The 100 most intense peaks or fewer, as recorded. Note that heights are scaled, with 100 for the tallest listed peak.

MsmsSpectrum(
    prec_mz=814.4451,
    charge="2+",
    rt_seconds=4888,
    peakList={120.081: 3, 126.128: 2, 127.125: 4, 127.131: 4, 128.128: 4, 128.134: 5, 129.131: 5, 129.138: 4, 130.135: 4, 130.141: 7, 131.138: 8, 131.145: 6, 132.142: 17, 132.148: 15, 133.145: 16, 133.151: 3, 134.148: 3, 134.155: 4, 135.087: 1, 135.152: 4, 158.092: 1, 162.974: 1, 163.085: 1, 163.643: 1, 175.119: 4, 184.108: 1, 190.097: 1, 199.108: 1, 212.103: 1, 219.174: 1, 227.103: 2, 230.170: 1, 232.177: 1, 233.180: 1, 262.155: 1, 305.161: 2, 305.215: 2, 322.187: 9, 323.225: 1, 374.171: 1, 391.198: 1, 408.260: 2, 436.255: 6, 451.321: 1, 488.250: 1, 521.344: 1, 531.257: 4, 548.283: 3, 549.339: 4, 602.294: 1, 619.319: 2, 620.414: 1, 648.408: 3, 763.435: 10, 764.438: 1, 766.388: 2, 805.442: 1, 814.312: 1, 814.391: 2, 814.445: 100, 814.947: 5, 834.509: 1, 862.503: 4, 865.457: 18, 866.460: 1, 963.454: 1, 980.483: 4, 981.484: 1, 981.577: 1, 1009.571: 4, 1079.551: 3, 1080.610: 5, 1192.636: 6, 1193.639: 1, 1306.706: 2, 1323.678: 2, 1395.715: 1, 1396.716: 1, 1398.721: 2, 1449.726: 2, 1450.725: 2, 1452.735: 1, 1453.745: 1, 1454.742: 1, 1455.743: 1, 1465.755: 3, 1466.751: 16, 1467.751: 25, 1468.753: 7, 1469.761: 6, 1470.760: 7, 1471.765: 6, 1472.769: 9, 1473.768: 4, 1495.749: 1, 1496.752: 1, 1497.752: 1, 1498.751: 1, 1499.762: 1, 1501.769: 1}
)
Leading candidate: [TMTpro]-MLVDVFAPEFR
ID confidence: 99%
Calculated monoisotopic mass: 1626.8764 Da; Share of listed intensity explained: 75%; Bonds covered: 9 of 10; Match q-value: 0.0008; From protein: WASH complex subunit 4 (Washc4, Q3UMB9); Position in protein: 993-1003; Precursor neutral mass: 1626.876 Da; Stretches of unproven order: P8-E9
Fragment annotation:
m/z 175.119: y1
m/z 322.187: y2
m/z 548.283: y4
m/z 619.319: y5
m/z 766.388: y6
m/z 865.457: y7
m/z 980.483: y8
m/z 1079.551: y9
m/z 1192.636: y10
m/z 436.255: b1
m/z 549.339: b2
m/z 648.408: b3
m/z 763.435: b4
m/z 862.503: b5
m/z 1009.571: b6
m/z 1080.610: b7
m/z 1306.706: b9
m/z 158.092: y1-NH3
m/z 305.161: y2-NH3
m/z 531.257: y4-NH3
m/z 602.294: y5-NH3
m/z 963.454: y8-NH3
m/z 408.260: a1
m/z 521.344: a2
m/z 620.414: a3
m/z 834.509: a5
m/z 981.577: a6
m/z 805.442: parent-H2O 2+
m/z 814.445: parent 2+
m/z 199.108: internal PE-CO
m/z 227.103: internal PE
m/z 374.171: internal PEF
m/z 120.081: imm F
m/z 305.215: tag ion
m/z 126.128: tag reporter
m/z 127.125: tag reporter
m/z 127.131: tag reporter
m/z 128.128: tag reporter
m/z 128.134: tag reporter
m/z 129.131: tag reporter
m/z 129.138: tag reporter
m/z 130.135: tag reporter
m/z 130.141: tag reporter
m/z 131.138: tag reporter
m/z 131.145: tag reporter
m/z 132.142: tag reporter
m/z 132.148: tag reporter
m/z 133.145: tag reporter
m/z 133.151: tag reporter
m/z 134.148: tag reporter
m/z 134.155: tag reporter
m/z 135.152: tag reporter
m/z 764.438: b4 M+1
m/z 814.947: parent 2+ M+1
m/z 866.460: y7 M+1
m/z 981.484: y8 M+1
m/z 1193.639: y10 M+1

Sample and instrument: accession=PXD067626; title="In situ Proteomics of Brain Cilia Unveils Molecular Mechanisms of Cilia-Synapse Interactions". Sample species: Mus musculus. Recorded for this sample: extract: streptavidin-enriched biotinylated proteins; fraction: fraction 8. Digestion of the proteins employed trypsin. Ion dissociation was performed by HCD.